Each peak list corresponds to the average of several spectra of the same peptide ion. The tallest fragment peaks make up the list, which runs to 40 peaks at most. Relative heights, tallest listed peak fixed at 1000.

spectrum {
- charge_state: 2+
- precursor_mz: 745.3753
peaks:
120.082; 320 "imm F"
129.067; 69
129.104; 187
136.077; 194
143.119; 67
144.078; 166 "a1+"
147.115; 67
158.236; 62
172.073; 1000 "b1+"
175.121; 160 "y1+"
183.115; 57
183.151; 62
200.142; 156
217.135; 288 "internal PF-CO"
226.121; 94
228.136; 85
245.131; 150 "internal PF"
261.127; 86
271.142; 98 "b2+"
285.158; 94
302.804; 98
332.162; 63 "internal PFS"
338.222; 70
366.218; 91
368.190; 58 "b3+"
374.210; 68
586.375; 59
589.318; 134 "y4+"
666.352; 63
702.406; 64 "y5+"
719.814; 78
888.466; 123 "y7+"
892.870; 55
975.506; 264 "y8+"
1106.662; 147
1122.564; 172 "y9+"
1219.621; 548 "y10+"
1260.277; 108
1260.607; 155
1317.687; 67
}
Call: (carb)-QVPFSGEIWIDR [almost certain]
Monoisotopic mass: 1488.7361 Da
Explained intensity: 61%
Backbone bonds with an ion: 8 of 11
Species: Escherichia coli

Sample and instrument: Sample origin: Escherichia coli. Note that fragmentation was by HCD.